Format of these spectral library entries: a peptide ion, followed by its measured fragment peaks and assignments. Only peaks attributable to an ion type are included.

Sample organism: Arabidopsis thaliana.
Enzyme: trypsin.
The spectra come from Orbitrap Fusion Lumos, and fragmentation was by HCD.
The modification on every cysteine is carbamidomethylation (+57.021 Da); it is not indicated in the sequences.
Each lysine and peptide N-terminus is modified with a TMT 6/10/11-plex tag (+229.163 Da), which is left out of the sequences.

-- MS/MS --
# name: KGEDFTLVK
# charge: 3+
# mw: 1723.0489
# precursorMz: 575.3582
#peak_mz, relative abundance, assignment
120.08, 5, immonium F
230.17, 31, intact tag
376.28, 38, y1
387.25, 9, b3^2
444.76, 100, b4^2
475.35, 26, y2
518.30, 12, b5^2
559.82, 9, b6-H2O^2
568.82, 29, b6^2
569.36, 9, precursor-H2O^3
569.69, 15, precursor-H2O^3+i
588.43, 18, y3
625.37, 24, b7^2
674.90, 13, b8^2
689.48, 12, y4
836.55, 35, y5
888.52, 7, b4
1249.71, 6, b7
Confidence in the match: confident

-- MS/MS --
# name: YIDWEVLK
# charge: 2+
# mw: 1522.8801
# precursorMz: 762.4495
#peak_mz, relative abundance, assignment
136.08, 12, immonium Y
230.17, 100, intact tag
365.24, 5, a1
376.28, 21, y1
393.23, 14, b1
489.36, 10, y2
506.32, 6, b2
588.43, 8, y3
621.35, 24, b3
903.55, 12, y5
936.47, 15, b5
1018.58, 6, y6
1035.53, 8, b6
1131.66, 6, y7
Confidence in the match: confident

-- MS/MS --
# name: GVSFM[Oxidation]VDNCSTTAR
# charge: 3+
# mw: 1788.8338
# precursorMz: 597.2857
#peak_mz, relative abundance, assignment
120.08, 22, immonium F
175.12, 16, y1
230.17, 15, intact tag
246.16, 6, y2
347.20, 7, y3
386.26, 10, b2
448.25, 12, y4
455.28, 11, b3-H2O
473.29, 41, b3
535.28, 29, y5
592.37, 18, a4
602.35, 8, b4-H2O
620.36, 100, b4
695.31, 21, y6
703.40, 14, b5-CH4SO
767.40, 42, b5
809.36, 37, y7
907.36, 10, y8-NH3
917.49, 6, b7-CH4SO
924.39, 39, y8
1023.45, 17, y9
Confidence in the match: confident

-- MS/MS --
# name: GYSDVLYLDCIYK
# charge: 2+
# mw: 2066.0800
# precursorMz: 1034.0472
#peak_mz, relative abundance, assignment
136.08, 8, immonium Y
230.17, 54, intact tag
259.20, 4, a1
287.19, 16, b1
376.28, 34, y1
392.18, 3, int(YLD)
422.26, 13, a2
450.26, 11, b2
509.29, 4, a3
537.29, 7, b3
539.34, 35, y2
652.31, 100, b4
652.42, 7, y3
723.39, 9, a5
751.38, 42, b5
812.45, 27, y4
836.47, 6, a6
864.47, 48, b6
927.48, 13, y5
999.54, 6, a7
1027.53, 24, b7
1040.56, 13, y6
1140.61, 8, b8
1203.63, 11, y7
1255.64, 19, b9
1316.71, 7, y8
1415.67, 4, b10
Confidence in the match: confident